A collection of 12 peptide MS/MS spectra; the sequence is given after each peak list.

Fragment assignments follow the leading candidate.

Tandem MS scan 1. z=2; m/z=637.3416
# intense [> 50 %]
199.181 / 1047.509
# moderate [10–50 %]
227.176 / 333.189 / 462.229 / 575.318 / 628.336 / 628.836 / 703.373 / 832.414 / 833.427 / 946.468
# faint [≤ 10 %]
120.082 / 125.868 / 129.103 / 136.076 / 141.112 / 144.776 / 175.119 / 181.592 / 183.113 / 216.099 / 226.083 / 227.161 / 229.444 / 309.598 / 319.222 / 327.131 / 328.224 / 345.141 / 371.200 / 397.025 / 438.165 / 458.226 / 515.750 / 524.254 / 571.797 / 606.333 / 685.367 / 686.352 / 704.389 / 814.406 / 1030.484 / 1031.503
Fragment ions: 1047.51 (y9); 199.18 (a2); 703.37 (y6); 946.47 (y8); 227.18 (b2); 575.32 (y5); 832.41 (y7); 333.19 (y3); 462.23 (y4); 628.84 (precursor-17^2); 628.34 (precursor-18^2); 685.37 (y6-18); 216.10 (int(TN)); 345.14 (int(TNE)); 1030.48 (y9-17); 571.80 (y10-18^2); 524.25 (y9^2); 175.12 (y1); 458.23 (int(LTNE)); 686.35 (y6-17); 814.41 (y7-18); 515.75 (y9-17^2); 328.22 (b3); 327.13 (int(TNE-18))
Peptide: LLTNEQLESAR (99%)
Elemental formula: C53H92N16O20; Calculated mass: 1272.6674 Da; Explained intensity: 87%; Source protein: Sideroflexin-1 (SFXN1, Q9H9B4)

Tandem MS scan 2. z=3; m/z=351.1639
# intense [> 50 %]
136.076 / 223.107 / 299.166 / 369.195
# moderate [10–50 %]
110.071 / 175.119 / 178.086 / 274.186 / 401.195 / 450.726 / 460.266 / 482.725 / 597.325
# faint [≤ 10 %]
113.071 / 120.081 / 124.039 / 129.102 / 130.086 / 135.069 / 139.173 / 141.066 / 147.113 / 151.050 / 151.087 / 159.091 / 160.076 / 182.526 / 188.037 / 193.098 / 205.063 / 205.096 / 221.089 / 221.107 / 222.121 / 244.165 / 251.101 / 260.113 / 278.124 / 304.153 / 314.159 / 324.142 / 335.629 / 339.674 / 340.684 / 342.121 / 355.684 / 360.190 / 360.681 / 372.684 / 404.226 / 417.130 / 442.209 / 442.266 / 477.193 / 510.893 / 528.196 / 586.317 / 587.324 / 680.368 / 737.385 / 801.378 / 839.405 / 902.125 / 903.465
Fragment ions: 223.11 (a2); 369.20 (y6-64^2); 299.17 (y4^2); 136.08 (Y immonium); 460.27 (y3); 401.20 (y6^2); 597.33 (y4); 110.07 (H immonium); 274.19 (y2); 450.73 (y7-64^2); 175.12 (y1); 482.73 (y7^2); 340.68 (y5-64^2); 737.39 (y6-64); 372.68 (y5^2); 342.12 (int(GM[+15.9949]H)); 205.06 (int(GM[+15.9949])); 159.09 (W immonium); 221.09 (int(YG)); 222.12 (y3-17^2); 324.14 (int(HW)); 801.38 (y6); 251.10 (b2); 193.10 (int(YG-28))
Peptide: SYGM[+15.9949]HWVR (99%)
Elemental formula: C47H66N14O12S; Calculated mass: 1050.4705 Da; Explained intensity: 79%

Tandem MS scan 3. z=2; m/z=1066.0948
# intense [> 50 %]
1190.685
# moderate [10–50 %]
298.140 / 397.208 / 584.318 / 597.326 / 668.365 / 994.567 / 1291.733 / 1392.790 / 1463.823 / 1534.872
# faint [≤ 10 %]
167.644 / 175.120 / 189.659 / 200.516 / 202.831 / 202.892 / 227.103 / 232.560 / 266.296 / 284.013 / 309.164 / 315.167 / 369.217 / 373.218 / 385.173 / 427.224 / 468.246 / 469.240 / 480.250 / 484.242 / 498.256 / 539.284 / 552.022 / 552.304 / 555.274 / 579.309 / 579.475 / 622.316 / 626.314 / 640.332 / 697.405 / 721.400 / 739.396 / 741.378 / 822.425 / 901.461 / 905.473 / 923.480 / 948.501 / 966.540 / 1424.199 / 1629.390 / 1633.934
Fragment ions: 1190.69 (y11); 1392.79 (y13); 1463.82 (y14); 994.57 (y9); 1291.73 (y12); 584.32 (y5); 298.14 (int(PEA)); 1534.87 (y15); 597.33 (b6); 397.21 (int(PEAV)); 668.37 (b7); 739.40 (b8); 498.26 (b5); 1633.93 (y16); 227.10 (int(PE)); 468.25 (int(PEAVA)); 539.28 (int(PEAVAA)); 923.48 (b10-18); 385.17 (int(SPEA)); 697.41 (y6); 721.40 (b8-18); 822.43 (b9-18); 579.31 (b6-18); 373.22 (y3); 175.12 (y1); 480.25 (b5-18); 427.22 (b4)
Peptide: LSPEAVAATTPVPSLLPNPTR (99%)
Elemental formula: C95H159N25O30; Calculated mass: 2130.1685 Da; Explained intensity: 85%; Source protein: Tumor necrosis factor receptor superfamily member 19L (RELT, Q969Z4)

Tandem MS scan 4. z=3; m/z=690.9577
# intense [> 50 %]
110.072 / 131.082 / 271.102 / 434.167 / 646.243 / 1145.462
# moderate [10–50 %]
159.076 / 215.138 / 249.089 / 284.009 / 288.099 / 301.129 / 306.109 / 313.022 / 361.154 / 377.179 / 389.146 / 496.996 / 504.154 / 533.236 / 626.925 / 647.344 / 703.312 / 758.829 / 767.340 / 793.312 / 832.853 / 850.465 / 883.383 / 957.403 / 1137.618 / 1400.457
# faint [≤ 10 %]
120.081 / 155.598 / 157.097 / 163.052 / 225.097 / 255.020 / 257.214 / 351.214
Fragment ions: 646.24 (y5); 271.10 (y2); 110.07 (H immonium); 434.17 (y3); 131.08 (a2); 1145.46 (y9); 883.38 (y14^2); 703.31 (y11^2); 159.08 (b2); 793.31 (y6); 301.13 (int(YH)); 758.83 (y12-17^2); 832.85 (y13^2); 306.11 (b3); 361.15 (int(TMQ)); 767.34 (y12^2); 389.15 (b4-18); 249.09 (int(M[+15.9949]T)); 288.10 (b3-18); 225.10 (int(SH)); 120.08 (F immonium)
Peptide: SAM[+15.9949]TMQFISHQFPDYHD (99%)
Elemental formula: C91H127N23O29S2; Calculated mass: 2069.8611 Da; Explained intensity: 74%; Source protein: GTP-binding protein Rit2 (RIT2, Q99578)

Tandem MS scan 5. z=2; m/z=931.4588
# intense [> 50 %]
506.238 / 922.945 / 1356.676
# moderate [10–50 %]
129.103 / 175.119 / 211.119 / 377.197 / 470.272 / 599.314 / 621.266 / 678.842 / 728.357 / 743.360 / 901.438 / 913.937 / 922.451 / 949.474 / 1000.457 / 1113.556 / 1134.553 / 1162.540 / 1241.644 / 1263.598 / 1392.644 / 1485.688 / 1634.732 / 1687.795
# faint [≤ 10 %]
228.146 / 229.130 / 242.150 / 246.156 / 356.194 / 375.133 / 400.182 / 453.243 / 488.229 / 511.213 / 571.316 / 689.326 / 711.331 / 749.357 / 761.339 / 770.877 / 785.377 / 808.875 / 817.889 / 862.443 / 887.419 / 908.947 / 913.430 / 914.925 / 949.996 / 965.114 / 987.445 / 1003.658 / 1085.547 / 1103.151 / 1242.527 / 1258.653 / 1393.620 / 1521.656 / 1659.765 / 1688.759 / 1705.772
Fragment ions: 506.24 (y4); 922.95 (precursor-17^2); 1356.68 (b12); 175.12 (y1); 1134.55 (y10); 211.12 (b2-17); 922.45 (precursor-18^2); 1263.60 (y11); 1392.64 (y12); 377.20 (y3); 470.27 (b4); 728.36 (b6); 949.47 (y8); 1687.80 (b15); 599.31 (b5); 678.84 (b12^2); 1241.64 (b11); 621.27 (y5); 1113.56 (b10); 1000.46 (b9); 743.36 (b13^2); 246.16 (y2); 862.44 (y7); 887.42 (y15-17^2); 228.15 (b2); 749.36 (y6); 913.43 (b8); 453.24 (b4-17); 808.88 (b14^2); 817.89 (y14^2); 488.23 (y4-18); 785.38 (b7); 229.13 (y2-17); 711.33 (b6-17); 571.32 (a5); 761.34 (y13^2)
Peptide: ARLEEEGQSLKDEMAR (99%)
Elemental formula: C75H128N24O29S; Calculated mass: 1860.9000 Da; Explained intensity: 76%; Source protein: Glial fibrillary acidic protein (GFAP, P14136)

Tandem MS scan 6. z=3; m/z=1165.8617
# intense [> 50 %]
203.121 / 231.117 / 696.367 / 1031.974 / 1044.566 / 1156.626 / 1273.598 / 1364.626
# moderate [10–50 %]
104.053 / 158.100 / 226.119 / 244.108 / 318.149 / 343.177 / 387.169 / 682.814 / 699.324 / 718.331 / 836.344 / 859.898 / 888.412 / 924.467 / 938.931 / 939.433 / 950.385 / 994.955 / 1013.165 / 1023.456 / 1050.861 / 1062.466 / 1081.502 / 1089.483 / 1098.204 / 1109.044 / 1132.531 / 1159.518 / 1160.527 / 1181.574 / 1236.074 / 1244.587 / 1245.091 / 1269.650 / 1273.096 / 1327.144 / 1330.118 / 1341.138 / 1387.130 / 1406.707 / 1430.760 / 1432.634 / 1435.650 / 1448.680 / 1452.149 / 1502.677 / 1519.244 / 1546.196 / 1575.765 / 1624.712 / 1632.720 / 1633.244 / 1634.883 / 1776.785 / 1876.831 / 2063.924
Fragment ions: 1031.97 (y18^2); 1273.60 (y23^2 M+1); 203.12 (a2); 1364.63 (y12); 231.12 (b2); 682.81 (y12^2); 1245.09 (y22^2 M+1); 939.43 (y17^2 M+1); 1273.10 (y23^2); 888.41 (y16^2); 699.32 (y6); 859.90 (y15^2); 938.93 (y17^2); 1244.59 (y22^2); 318.15 (b3); 1387.13 (y25^2); 718.33 (y13^2); 104.05 (M immonium); 1236.07 (y22-17^2); 1776.79 (b17); 950.39 (b9); 1023.46 (y18-17^2); 1081.50 (y19^2); 836.34 (b8); 1330.12 (y24^2); 226.12 (int(PQ)); 387.17 (b4-18); 1159.52 (precursor-18^3); 1632.72 (y30^2); 1435.65 (y13); 1432.63 (b14)
Peptide: MVSSSTENNGPQTVWTGPWAPHMNSVHMNQLG via the M+1 peak (85%)
Elemental formula: C149H224N44O48S3; Calculated mass: 3493.5602 Da; Explained intensity: 54%; Source protein: Ankyrin repeat domain-containing protein 17 (ANKRD17, O75179)

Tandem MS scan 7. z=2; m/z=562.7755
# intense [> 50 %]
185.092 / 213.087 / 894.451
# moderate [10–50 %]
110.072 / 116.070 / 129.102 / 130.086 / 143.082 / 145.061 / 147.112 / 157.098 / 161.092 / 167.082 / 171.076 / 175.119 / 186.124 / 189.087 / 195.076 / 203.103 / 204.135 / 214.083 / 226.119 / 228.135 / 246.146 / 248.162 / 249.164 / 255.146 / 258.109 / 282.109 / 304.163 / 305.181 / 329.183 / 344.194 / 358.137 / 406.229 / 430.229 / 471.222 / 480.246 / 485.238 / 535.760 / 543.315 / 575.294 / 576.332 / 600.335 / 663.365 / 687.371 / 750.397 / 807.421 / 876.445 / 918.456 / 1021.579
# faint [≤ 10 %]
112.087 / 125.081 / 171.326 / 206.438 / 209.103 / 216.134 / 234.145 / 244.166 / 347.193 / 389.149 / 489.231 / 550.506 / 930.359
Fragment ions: 894.45 (y10); 213.09 (b2-18); 129.10 (y1-18); 807.42 (y9); 663.37 (y7); 406.23 (y4); 305.18 (y3); 147.11 (y1); 576.33 (y6); 203.10 (a2); 750.40 (y8); 204.14 (y2); 130.09 (y1-17); 876.45 (y10-18); 186.12 (y2-18)
Peptide: [+42.0106]-STSGSSGLTTGK (99%)
Elemental formula: C44H77N13O21; Calculated mass: 1123.5357 Da; Explained intensity: 40%; Source protein: MICOS complex subunit MIC60 (IMMT, Q16891)

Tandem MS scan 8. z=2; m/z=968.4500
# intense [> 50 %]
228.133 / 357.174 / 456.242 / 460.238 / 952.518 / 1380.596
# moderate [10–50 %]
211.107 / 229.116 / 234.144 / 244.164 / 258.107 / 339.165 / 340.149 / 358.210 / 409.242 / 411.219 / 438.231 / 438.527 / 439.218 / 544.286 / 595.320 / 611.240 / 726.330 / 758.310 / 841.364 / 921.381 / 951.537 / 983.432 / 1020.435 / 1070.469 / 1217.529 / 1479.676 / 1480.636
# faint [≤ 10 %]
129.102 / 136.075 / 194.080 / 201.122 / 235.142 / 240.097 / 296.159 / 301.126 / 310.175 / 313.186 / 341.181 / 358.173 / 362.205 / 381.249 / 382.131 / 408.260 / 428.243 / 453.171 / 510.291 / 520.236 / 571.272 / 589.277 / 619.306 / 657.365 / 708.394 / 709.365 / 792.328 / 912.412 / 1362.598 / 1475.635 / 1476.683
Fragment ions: 357.17 (b3); 228.13 (b2); 460.24 (y4); 456.24 (b4); 1380.60 (y12); 1070.47 (y10); 1217.53 (y11); 726.33 (y6); 234.14 (y2); 258.11 (int(QE)); 1479.68 (y13); 211.11 (b2-17); 439.22 (b4-17); 340.15 (b3-17); 229.12 (int(EV)); 339.17 (b3-18); 841.36 (y7); 983.43 (y9); 438.23 (b4-18); 571.27 (y5-18); 136.08 (Y immonium); 1362.60 (y12-18); 589.28 (y5); 453.17 (int(ADHE)); 362.21 (int(VVY)); 201.12 (int(EV-28)); 129.10 (y1-18); 240.10 (int(QE-18)); 382.13 (int(DHE))
Peptide: VQEVVYFSAADHEPESK via the M+1 peak (90%)
Elemental formula: C86H127N21O30; Calculated mass: 1933.9058 Da; Explained intensity: 63%; Source protein: Secernin-1 (SCRN1, Q12765)

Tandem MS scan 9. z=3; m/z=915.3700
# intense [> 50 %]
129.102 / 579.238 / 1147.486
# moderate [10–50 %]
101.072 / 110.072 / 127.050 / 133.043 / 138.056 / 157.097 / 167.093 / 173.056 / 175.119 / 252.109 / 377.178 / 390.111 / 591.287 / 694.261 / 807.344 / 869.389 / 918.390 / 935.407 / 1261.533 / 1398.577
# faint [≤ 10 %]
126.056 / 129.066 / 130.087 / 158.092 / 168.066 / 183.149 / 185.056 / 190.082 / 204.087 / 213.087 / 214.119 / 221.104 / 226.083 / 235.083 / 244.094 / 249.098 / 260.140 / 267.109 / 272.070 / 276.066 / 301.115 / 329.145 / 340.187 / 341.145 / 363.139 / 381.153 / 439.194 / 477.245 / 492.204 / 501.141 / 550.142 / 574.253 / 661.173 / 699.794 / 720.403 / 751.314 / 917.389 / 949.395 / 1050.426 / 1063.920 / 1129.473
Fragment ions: 129.10 (a2); 1147.49 (y10); 579.24 (y5); 377.18 (y3); 175.12 (y1); 110.07 (H immonium); 694.26 (y6); 935.41 (y8); 157.10 (b2); 101.07 (Q immonium); 1261.53 (y11); 807.34 (y7); 252.11 (int(HN)); 591.29 (int(PLEHN)); 869.39 (y15^2); 918.39 (y8-17); 173.06 (int(GD)); 390.11 (int(C[+57.0215]DN)); 1398.58 (y12); 133.04 (C(cam) immonium); 267.11 (int(EH)); 1050.43 (y9); 329.15 (b4); 340.19 (int(PLE)); 301.12 (int(GDQ)); 249.10 (int(EH-18)); 574.25 (y10^2); 917.39 (y8-18); 244.09 (int(DQ)); 477.25 (int(PLEH)); 341.15 (int(PDQ)); 1129.47 (y10-18); 949.40 (y16^2); 276.07 (int(C[+57.0215]D)); 214.12 (b3); 213.09 (int(PD)); 363.14 (int(EHN-18)); 158.09 (y1-17); 699.79 (y12^2); 439.19 (b5-18); 492.20 (y4); 550.14 (int(C[+57.0215]DNC[+57.0215])); 381.15 (int(EHN)); 1063.92 (y18^2)
Peptide: GVGDQC[+57.0215]DNC[+57.0215]PLEHNPDQLDSDSDR via the M+1 peak (85%)
Elemental formula: C106H163N35O47S2; Calculated mass: 2742.0882 Da; Explained intensity: 85%; Source protein: Thrombospondin-1 (THBS1, P07996)

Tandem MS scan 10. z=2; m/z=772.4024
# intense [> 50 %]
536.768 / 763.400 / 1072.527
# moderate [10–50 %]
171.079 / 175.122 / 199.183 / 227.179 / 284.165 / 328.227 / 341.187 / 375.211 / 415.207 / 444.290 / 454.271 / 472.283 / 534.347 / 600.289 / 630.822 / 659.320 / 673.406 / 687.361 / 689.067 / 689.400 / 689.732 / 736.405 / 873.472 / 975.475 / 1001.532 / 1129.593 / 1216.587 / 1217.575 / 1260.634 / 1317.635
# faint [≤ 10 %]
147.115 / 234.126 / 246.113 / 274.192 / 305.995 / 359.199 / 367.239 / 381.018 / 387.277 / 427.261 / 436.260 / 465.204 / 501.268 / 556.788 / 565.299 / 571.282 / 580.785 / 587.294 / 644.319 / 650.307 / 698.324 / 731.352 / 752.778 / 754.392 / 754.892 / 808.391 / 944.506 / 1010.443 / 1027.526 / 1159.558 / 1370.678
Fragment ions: 1072.53 (y10); 536.77 (y10^2); 763.40 (precursor-18^2); 199.18 (a2); 227.18 (b2); 1317.64 (y13); 472.28 (b5); 659.32 (y13^2); 454.27 (b5-18); 1216.59 (y12); 375.21 (y3); 444.29 (a5); 975.48 (y9); 328.23 (b3); 600.29 (y12-17^2); 359.20 (int(LTGS)); 571.28 (y11-18^2); 644.32 (y6); 1159.56 (y11); 731.35 (y7); 147.12 (y1); 587.29 (y5); 246.11 (int(TGS)); 367.24 (b4-18)
Peptide: LLTGSPPFSGPDPMK (99%)
Elemental formula: C70H110N16O21S; Calculated mass: 1542.7752 Da; Explained intensity: 54%; Source protein: cGMP-dependent protein kinase 1 (PRKG1, Q13976)

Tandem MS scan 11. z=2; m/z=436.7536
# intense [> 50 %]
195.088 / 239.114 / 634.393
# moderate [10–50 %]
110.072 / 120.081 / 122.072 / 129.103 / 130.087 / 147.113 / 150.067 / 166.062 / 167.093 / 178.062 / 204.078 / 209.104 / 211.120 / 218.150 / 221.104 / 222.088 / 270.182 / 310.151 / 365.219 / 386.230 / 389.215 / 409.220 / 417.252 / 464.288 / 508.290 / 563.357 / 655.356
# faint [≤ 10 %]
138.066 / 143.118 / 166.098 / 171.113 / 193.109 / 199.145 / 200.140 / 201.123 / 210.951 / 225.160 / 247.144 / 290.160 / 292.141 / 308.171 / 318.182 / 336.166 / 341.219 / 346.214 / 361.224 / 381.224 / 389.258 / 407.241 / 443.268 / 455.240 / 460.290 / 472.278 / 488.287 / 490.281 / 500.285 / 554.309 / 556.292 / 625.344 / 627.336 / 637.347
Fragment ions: 239.11 (b2); 634.39 (y6); 365.22 (y3); 129.10 (y1-18); 147.11 (y1); 310.15 (b3); 130.09 (y1-17); 218.15 (y2); 270.18 (int(AVV)); 110.07 (H immonium); 386.23 (y7^2); 464.29 (y4); 563.36 (y5); 409.22 (b4); 221.10 (b2-18); 508.29 (b5); 120.08 (F immonium); 209.10 (int(HA)); 417.25 (int(AVVF)); 655.36 (b6); 211.12 (a2); 292.14 (b3-18); 171.11 (int(AV)); 200.14 (y2-18); 318.18 (int(VFA)); 308.17 (int(HAV)); 247.14 (int(VF)); 407.24 (int(HAVV)); 381.22 (a4); 346.21 (int(VVF)); 143.12 (int(AV-28)); 490.28 (b5-18); 201.12 (y2-17); 199.15 (int(VV)); 637.35 (b6-18)
Peptide: THAVVFAK (99%)
Elemental formula: C41H65N11O10; Calculated mass: 871.4916 Da; Explained intensity: 71%; Source protein: Peroxisomal acyl-coenzyme A oxidase 3 (ACOX3, O15254)

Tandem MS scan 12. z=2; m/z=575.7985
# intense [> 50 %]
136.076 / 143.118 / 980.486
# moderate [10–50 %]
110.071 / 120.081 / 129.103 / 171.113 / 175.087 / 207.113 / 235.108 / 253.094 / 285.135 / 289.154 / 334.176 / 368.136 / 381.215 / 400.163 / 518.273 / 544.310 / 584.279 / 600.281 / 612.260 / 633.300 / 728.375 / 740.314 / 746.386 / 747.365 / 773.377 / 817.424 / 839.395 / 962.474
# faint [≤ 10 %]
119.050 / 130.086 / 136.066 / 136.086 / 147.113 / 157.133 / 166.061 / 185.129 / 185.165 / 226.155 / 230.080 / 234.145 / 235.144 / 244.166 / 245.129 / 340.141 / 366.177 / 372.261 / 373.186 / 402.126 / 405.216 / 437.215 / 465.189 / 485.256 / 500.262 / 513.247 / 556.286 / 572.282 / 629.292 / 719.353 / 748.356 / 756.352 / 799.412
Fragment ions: 136.08 (Y immonium); 143.12 (a2); 980.49 (y8); 746.39 (y6); 518.27 (y4); 207.11 (int(YA-28)); 817.42 (y7); 633.30 (y5); 129.10 (y1-18); 171.11 (b2); 334.18 (b3); 235.11 (int(YA)); 285.14 (int(HF)); 381.22 (y3); 120.08 (F immonium); 400.16 (int(DHF)); 253.09 (int(DH)); 728.38 (y6-18); 110.07 (H immonium); 962.47 (y8-18); 234.15 (y2); 513.25 (int(LDHF)); 366.18 (int(LDH)); 147.11 (y1); 437.22 (int(ALDH)); 405.22 (b4); 500.26 (y4-18); 799.41 (y7-18); 130.09 (y1-17); 157.13 (int(AL-28)); 185.13 (int(AL))
Peptide: AVYALDHFSK (99%)
Elemental formula: C54H79N13O15; Calculated mass: 1149.5819 Da; Explained intensity: 69%; Source protein: Peroxisomal acyl-coenzyme A oxidase 3 (ACOX3, O15254)

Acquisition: The sample was obtained from Homo sapiens. Acquired with HCD fragmentation.